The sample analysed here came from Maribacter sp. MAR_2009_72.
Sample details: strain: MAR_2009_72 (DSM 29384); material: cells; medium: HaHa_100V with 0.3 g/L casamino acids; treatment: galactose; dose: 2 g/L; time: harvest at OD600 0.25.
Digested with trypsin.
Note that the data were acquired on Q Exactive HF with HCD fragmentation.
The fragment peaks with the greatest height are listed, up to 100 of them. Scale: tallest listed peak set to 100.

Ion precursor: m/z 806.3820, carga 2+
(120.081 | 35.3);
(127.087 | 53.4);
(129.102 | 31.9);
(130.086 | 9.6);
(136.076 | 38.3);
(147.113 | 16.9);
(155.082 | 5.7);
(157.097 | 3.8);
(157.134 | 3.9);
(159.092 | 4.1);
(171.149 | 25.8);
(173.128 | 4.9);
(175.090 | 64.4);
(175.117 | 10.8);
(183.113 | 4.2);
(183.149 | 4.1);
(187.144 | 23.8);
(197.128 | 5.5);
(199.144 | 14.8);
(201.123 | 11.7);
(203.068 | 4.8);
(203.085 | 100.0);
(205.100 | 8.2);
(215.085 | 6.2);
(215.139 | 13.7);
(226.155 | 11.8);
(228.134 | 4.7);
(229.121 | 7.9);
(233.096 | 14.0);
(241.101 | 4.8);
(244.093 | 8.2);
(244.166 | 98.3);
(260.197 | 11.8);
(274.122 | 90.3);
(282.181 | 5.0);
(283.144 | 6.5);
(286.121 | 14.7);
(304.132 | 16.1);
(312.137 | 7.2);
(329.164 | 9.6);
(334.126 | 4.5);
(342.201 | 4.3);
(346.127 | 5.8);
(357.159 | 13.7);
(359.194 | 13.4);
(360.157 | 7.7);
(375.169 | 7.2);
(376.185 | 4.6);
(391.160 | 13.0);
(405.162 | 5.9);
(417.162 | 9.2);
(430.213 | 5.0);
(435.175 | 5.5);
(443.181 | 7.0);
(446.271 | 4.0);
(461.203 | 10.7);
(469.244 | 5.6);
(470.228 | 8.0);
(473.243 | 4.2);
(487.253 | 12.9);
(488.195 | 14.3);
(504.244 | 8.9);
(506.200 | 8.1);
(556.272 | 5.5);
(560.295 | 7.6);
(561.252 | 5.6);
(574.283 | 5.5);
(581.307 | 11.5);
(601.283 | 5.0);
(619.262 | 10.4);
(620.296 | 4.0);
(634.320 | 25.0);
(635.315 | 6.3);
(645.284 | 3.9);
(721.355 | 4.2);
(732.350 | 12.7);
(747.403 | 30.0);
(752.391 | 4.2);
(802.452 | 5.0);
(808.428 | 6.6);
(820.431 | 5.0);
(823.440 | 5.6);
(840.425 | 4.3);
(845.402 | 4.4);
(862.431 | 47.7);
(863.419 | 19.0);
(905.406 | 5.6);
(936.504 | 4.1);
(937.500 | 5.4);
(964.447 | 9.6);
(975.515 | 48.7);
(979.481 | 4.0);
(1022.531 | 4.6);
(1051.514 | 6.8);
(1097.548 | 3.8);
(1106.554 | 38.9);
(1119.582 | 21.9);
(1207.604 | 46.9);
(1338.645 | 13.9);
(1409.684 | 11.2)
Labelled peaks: 147.113 y1 +K, 244.166 y2 +P, 359.194 y3 +D, 487.253 y4 +Q, 634.320 y5 +F, 747.403 y6 +L, 862.431 y7 +D, 975.515 y8 +L, 1106.554 y9 +M, 1207.604 y10 +T, 1338.645 y11 +M, 1409.684 y12 +A, 203.085 b2 +AM, 274.122 b3 +A, 405.162 b4 +M, 129.102 y1-H2O, 130.086 y1-NH3, 226.155 y2-H2O, 469.244 y4-H2O, 470.228 y4-NH3, 845.402 y7-NH3, 488.195 b5-H2O, 175.090 a2, 205.100 int(MT-CO), 215.085 int(MT-H2O), 233.096 int(MT), 244.093 int(QD), 286.121 int(AMT-H2O), 304.132 int(AMT), 334.126 int(MAM), 342.201 int(LDL), 360.157 int(MLD), 376.185 int(DLF), 391.160 int(FQD), 435.175 int(MAMT), 461.203 int(TMLD), 473.243 int(MLDL), 504.244 int(DLFQ), 120.081 imm(F)
Candidate: AMAMTMLDLFQDPK (0.99)
Modified residues: none
Monoisotopic mass: 1610.7507 Da
Error: -0.8 ppm
Share of listed intensity explained: 63%
Bond coverage: 12 of 13
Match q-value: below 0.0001
Stretches of unproven order: A1-M2